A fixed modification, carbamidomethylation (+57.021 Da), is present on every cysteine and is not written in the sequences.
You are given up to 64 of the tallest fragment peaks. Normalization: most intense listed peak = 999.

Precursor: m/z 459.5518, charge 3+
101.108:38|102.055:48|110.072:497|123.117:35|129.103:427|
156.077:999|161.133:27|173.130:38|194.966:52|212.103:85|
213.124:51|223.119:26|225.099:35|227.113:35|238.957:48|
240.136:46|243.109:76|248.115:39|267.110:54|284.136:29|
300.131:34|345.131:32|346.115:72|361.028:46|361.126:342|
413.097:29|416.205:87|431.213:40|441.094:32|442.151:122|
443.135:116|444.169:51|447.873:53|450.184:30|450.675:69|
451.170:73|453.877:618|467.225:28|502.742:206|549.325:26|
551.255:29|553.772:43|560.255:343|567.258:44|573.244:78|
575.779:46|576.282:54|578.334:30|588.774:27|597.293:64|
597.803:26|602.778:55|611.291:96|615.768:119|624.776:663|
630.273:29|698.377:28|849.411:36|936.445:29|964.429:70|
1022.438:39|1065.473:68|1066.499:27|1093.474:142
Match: KEDAGRYLCGAH (99%)
PTMs: only the fixed ones; Elemental formula: C57H89N19O19S; Explained intensity: 57%; Bonds covered: 8 of 11; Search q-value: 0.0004; From protein: Polymeric immunoglobulin receptor (PIGR, P01833); Organism: Homo sapiens; Stretches of unproven order: G5-L8
Fragment assignments: {"101.108": "a1", "102.055": "immonium E", "110.072": "immonium H", "156.077": "y1", "227.113": "y2", "240.136": "b2-H2O", "284.136": "y3", "444.169": "y4", "453.877": "precursor-NH3^3", "467.225": "y8^2", "502.742": "y9^2", "551.255": "y10-H2O^2", "560.255": "y10^2", "567.258": "b10-NH3^2", "602.778": "b11-NH3^2", "611.291": "b11^2", "615.768": "y11-H2O^2", "624.776": "y11^2"}

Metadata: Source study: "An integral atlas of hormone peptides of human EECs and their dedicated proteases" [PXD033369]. Species: Homo sapiens. Experimental condition: genotype: wild type. Keep in mind that nobody digested this sample with a protease before measuring it. Data acquired on Orbitrap Exploris 480.